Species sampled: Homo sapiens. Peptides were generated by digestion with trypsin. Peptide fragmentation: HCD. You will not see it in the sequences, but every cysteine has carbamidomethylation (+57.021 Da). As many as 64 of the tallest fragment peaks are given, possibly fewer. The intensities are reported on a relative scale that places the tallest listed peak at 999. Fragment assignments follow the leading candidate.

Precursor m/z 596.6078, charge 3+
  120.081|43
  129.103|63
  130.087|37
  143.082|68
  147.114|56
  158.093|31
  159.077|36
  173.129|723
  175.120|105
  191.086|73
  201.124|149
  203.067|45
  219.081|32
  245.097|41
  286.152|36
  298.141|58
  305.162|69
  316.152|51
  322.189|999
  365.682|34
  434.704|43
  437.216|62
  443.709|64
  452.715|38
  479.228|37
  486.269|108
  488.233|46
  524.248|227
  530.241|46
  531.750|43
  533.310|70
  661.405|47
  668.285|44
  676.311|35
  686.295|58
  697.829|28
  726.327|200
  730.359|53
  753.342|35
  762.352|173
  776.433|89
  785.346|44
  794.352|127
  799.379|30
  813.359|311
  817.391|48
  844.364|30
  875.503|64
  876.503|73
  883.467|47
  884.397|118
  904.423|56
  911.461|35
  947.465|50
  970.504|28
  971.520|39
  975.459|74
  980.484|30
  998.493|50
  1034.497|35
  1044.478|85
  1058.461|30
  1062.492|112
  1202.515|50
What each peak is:
F immonium: 120.081
y1-NH3: 158.093
internal SA: 159.077
a2: 173.129
y1: 175.120
internal SM-CO: 191.086
b2: 201.124
internal SD: 203.067
internal SM: 219.081
internal PM[Oxidation]: 245.097
internal ER: 286.152
y2-NH3: 305.162
y2: 322.189
b6++: 365.682
y3: 437.216
b8-H2O++: 443.709
b8++: 452.715
b9-H2O++: 479.228
b4: 486.269
b9++: 488.233
y4: 524.248
internal ERPM[Oxidation]: 530.241
b10++: 531.750
b13++: 676.311
y6: 726.327
b6: 730.359
y14-CH4SO++: 762.352
y14-H2O++: 785.346
y14++: 794.352
b7-H2O: 799.379
y7: 813.359
b7: 817.391
y8: 884.397
b8: 904.423
b9-CH4SO: 911.461
a9: 947.465
b9: 975.459
b10-CH4SO: 998.493
a10: 1034.497
b10-H2O: 1044.478
y10: 1058.461
b10: 1062.492
Candidate sequences:
1. SLERPM[Oxidation]SSASMASDFR, probability 0.99
Mods: oxidation on M6 | Precursor error: +2.1 ppm | Explained intensity: 81% | Backbone bonds with an ion: 11 of 15 | Source protein: Sorbin and SH3 domain-containing protein 2 (SORBS2, O94875) | Location: 239-254 | Neutral mass: 1786.802 Da | Residues whose order the peaks leave open: S1-L2, E3-R4, P5-M6, M11-A12